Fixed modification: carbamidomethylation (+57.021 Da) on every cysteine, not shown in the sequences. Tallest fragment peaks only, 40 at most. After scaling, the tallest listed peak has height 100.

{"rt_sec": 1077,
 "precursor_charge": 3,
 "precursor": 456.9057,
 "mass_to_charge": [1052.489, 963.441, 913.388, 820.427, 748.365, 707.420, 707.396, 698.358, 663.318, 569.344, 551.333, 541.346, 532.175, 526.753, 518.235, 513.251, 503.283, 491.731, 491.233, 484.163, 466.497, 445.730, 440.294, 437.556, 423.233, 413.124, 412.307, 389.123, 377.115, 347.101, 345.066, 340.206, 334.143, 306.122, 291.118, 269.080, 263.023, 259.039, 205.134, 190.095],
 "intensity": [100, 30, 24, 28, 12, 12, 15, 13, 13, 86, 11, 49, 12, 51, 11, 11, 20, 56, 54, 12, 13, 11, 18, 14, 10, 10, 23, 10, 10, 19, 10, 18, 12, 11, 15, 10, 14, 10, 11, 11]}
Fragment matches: 503.283 [y5]; 663.318 [y6]; 440.294 [b4]; 569.344 [b5]; 491.233 [b8++]; 1052.489 [b9]; 526.753 [b9++]; 491.731 [y9-H2O++]; 551.333 [b5-H2O]; 963.441 [b8-H2O]; 518.235 [b9-NH3++]; 412.307 [a4]; 541.346 [a5]; 347.101 [CDA internal]; 413.124 [HCD internal]; 484.163 [HCDA internal]
Best match: RLVAEHCDALGK [99%]
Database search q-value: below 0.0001
Neutral mass: 1367.695 Da

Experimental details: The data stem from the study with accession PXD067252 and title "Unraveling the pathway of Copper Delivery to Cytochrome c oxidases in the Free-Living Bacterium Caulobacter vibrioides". The biological source of the sample is Caulobacter vibrioides NA1000. The study examines how Caulobacter vibrioides delivers copper to its aa3-type and cbb3-type cytochrome c oxidases, including the roles of the FixI ATPase, the PccA chaperone, CtaG and the outer membrane receptor TccA. Label-free proteomics compared whole-cell proteomes of wild type and Cu-trafficking or oxidase mutants, and of cells grown aerobically or microaerobically in PYE medium. Recorded for this sample: strain: NA1000; material: whole cells. Protease for the digest: trypsin. Measured on timsTOF Pro.